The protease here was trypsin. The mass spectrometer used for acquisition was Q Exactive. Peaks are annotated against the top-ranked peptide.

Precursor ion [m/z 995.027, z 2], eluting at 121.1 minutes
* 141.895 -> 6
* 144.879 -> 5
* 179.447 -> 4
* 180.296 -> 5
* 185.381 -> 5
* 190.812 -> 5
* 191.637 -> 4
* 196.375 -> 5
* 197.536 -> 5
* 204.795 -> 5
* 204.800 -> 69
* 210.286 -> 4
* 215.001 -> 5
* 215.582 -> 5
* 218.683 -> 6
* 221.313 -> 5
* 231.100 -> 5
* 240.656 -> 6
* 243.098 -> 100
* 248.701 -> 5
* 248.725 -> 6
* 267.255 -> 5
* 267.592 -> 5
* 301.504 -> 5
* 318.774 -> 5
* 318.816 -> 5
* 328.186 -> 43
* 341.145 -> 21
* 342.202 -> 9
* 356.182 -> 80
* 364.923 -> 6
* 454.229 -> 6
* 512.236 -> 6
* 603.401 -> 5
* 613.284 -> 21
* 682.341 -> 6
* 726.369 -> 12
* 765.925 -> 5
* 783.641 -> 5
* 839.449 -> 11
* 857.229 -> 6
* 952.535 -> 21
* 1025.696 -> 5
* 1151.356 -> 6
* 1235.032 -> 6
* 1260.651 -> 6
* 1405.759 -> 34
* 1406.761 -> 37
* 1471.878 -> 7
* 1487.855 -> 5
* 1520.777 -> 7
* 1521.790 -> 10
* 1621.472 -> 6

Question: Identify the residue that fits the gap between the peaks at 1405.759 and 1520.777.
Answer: A difference of 115.018 is observed; it matches aspartate (D), residue mass 115.027.

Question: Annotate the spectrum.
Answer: b2 (243.10), a3 (328.19), internal PEN (341.15), internal ILD (342.20), b3 (356.18), internal PENI (454.23), y4 (512.24), y5 (613.28), y6 (726.37), y7 (839.45), y8 (952.54), y12 (1405.76), y12 13C (1406.76), y13 (1520.78), y13 13C (1521.79)

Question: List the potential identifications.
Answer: (ac)-AEILDPENILLITDSYK, 99%

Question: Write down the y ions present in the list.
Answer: y4, y5, y6, y7, y8, y12 and y13.